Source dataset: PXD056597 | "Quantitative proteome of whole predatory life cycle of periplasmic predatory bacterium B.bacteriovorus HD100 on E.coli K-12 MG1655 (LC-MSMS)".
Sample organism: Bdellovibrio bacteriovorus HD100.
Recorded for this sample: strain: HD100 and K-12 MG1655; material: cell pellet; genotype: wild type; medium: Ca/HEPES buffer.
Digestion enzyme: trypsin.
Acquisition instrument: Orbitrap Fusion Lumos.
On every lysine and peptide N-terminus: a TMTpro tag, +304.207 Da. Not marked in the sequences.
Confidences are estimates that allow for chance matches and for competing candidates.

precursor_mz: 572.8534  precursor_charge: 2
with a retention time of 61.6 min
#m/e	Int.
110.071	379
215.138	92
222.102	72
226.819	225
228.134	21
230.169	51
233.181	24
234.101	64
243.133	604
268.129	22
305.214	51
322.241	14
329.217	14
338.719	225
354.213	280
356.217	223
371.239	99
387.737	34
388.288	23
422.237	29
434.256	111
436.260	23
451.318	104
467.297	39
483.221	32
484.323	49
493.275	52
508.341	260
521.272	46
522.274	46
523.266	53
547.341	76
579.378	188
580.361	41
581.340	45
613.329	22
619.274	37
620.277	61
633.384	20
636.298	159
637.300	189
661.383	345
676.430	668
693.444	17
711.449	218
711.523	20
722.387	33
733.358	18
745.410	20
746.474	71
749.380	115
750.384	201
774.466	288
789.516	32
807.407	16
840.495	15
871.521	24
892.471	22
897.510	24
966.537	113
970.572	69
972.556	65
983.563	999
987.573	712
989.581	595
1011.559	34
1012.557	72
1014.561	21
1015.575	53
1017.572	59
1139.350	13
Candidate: ELNLPVR (confident)
Monoisotopic mass: 1143.6936 Da
Matched intensity: 19%
Backbone bonds with an ion: 5 of 6
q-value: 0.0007
Species: Bdellovibrio bacteriovorus
Neutral mass: 1143.692 Da
Assigned peaks:
cleaved tag: 305.214
y3-NH3: 354.213
y3: 371.239
b1: 434.256
y4-NH3: 467.297
y4: 484.323
b2: 547.341
y5-NH3: 581.340
a3: 633.384
b3: 661.383
y6: 711.449
a4: 746.474
b4: 774.466
b5: 871.521